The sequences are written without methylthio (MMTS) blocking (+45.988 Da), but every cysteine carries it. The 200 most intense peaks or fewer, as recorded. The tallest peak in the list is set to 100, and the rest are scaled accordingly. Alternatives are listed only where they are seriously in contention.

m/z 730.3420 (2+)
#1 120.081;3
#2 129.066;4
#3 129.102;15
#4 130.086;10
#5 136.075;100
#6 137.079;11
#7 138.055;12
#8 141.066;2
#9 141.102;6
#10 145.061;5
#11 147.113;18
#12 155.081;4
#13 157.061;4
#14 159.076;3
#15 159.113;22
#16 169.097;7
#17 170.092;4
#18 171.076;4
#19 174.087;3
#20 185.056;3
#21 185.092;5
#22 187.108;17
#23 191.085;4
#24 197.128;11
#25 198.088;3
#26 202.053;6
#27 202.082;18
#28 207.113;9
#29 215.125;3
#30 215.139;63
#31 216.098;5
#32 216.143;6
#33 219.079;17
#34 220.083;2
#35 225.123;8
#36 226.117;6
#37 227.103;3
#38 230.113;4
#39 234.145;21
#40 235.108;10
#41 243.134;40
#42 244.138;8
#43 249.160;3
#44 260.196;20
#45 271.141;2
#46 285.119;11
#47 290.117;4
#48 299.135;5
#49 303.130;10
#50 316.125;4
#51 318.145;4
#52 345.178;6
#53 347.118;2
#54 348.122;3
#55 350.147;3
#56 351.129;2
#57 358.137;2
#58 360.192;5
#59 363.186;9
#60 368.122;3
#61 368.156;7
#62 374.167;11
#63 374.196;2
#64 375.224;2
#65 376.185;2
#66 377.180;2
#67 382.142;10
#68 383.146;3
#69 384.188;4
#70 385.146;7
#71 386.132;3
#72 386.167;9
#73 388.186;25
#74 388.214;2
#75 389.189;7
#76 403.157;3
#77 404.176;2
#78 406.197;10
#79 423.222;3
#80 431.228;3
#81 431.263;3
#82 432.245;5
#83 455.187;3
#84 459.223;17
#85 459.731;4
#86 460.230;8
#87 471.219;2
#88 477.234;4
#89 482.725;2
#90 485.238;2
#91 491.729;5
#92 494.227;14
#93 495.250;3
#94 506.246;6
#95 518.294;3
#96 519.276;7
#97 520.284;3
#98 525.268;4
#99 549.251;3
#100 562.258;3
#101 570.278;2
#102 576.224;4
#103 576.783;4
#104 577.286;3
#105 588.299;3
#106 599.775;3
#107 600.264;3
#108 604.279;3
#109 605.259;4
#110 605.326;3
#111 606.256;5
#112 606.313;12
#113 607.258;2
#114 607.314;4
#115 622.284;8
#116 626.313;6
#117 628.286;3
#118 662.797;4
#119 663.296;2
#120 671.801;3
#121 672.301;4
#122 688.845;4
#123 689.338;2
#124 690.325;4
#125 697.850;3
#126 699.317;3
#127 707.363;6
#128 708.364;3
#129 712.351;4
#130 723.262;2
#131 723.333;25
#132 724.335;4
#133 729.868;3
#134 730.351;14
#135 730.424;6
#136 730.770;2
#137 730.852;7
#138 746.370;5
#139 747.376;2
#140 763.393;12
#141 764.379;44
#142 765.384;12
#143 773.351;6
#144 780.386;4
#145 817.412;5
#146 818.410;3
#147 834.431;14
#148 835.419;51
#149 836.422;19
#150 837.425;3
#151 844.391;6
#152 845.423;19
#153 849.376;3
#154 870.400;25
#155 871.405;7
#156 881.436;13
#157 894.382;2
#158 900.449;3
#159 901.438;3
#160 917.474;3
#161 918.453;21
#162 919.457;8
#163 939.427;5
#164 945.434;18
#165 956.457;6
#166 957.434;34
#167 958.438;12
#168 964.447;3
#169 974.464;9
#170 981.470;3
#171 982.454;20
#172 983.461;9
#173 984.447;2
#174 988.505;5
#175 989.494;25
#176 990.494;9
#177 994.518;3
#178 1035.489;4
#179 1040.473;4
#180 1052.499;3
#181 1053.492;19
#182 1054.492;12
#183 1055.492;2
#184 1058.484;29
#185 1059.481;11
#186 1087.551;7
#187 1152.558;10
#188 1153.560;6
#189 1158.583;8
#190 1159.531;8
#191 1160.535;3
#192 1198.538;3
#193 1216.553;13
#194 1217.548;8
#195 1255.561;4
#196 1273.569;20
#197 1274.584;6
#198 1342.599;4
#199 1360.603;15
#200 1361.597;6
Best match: VSGGTTSFTQMESK, almost certain
PTMs: none
Elemental formula: C60H98N16O24S
Calculated monoisotopic mass: 1458.6661 Da
Mass error: +2.3 ppm
Share of listed intensity explained: 28%
Bonds covered: 13 of 13
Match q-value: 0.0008
Observed mass: 1458.669 Da
Residues whose order the peaks leave open: none
Fragment annotation: 957.434 y8, 1058.484 y9, 723.333 y6, 870.400 y7, 159.113 a2, 234.145 y2, 1273.569 y12, 147.113 y1, 202.082 SGG internal, 187.108 b2, 129.102 y1-H2O, 1360.603 y13, 494.227 y4, 1216.553 y11, 958.438 y8 M+1, 1059.481 y9 M+1, 303.130 SGGT internal, 130.086 y1-NH3, 363.186 y3, 1159.531 y10, 1217.548 y11 M+1, 622.284 y5, 169.097 b2-H2O, 871.405 y7 M+1, 345.178 y3-H2O, 226.117 b3-H2O, 1361.597 y13 M+1, 216.098 GGT internal, 939.427 y8-H2O, 605.259 y5-NH3, 1255.561 y12-H2O, 724.335 y6 M+1, 1342.599 y13-H2O, 1040.473 y9-H2O, 384.188 b5-H2O, 672.301 y13-H2O++ M+1, 198.088 GGT-H2O internal, 348.122 MES internal, 120.081 immonium F, 671.801 y13-H2O++, 600.264 y11-NH3++, 1160.535 y10 M+1, 599.775 y11-H2O++, 1198.538 y11-H2O, 604.279 y5-H2O, 628.286 y12-H2O++, 485.238 b6-H2O, 377.180 FTQ internal
Apparently also in the isolation window: ELYAM[Oxidation]AGTSSGNLK [z=2] - 243.134 b2, 260.196 y2, 406.197 b3, 431.263 y4, 477.234 b4, 518.294 y5, 605.326 y6, 763.393 y8, 834.431 y9, 981.470 y10, 1052.499 y11

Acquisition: Organism of origin: Marchantia polymorpha. Peptides were generated by digestion with trypsin. MS instrument: Orbitrap Exploris 480 | fragmentation: HCD.